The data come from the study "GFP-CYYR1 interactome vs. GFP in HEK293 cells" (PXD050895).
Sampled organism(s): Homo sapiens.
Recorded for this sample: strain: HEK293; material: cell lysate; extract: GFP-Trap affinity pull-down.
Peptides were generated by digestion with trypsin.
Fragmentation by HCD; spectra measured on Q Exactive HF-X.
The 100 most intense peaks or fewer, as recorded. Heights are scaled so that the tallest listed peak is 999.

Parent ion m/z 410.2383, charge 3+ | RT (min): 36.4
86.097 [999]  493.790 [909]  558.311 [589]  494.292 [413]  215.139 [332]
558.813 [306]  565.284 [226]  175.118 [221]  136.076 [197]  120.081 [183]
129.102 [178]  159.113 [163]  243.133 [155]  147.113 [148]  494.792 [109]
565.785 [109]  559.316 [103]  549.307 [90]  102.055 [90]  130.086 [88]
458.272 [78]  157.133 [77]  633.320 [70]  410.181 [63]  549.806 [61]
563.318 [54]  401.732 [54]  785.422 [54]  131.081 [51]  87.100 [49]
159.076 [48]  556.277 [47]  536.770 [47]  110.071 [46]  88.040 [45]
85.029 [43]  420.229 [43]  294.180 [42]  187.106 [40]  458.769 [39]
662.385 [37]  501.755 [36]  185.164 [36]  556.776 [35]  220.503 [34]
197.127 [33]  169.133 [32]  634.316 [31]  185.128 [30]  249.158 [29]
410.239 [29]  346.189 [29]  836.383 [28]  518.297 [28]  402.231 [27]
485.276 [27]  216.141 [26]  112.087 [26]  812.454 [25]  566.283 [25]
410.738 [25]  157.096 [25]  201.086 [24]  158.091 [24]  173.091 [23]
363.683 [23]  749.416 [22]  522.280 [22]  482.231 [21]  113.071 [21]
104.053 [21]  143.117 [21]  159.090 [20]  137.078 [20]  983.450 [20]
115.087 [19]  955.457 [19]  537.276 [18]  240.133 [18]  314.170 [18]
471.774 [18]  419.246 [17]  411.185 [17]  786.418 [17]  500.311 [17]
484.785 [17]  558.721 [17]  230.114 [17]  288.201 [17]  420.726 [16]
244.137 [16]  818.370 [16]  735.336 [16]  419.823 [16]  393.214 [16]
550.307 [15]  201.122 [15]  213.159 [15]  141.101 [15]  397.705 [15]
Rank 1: LEALTQRLER
Conf.: 0.99
Mods: none; Monoisotopic mass: 1227.6935 Da; Share of listed intensity explained: 63%; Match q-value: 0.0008; Protein: LIM domain-containing protein 1 (LIMD1, Q9UGP4); Residues: 449-458; Taxon: Homo sapiens; Stretches of unproven order: T5-R7, L8-E9
What each peak is: 86.097 Imm-L/I; 493.790 y8^2; 558.311 y9^2; 494.292 y8^2 M+1; 215.139 a2; 558.813 y9^2 M+1; 175.118 y1; 243.133 b2; 494.792 y8^2 M+2; 559.316 y9^2 M+2; 549.307 y9-18^2; 102.055 Imm-E; 458.272 y7^2; 157.133 AL-28 internal; 549.806 y9-18^2 M+1; 401.732 y6^2; 785.422 y6-17; 87.100 Imm-L/I M+1; 185.128 AL internal; 410.239 parent^3; 402.231 y6^2 M+1; 485.276 y8-17^2; 216.141 a2 M+1; 112.087 Imm-R-17; 812.454 b7; 201.086 EA internal; 158.091 y1-17; 173.091 EA-28 internal; 314.170 b3; 484.785 y8-18^2; 230.114 TQ internal; 244.137 b2 M+1; 393.214 y6-17^2; 550.307 y9-18^2 M+2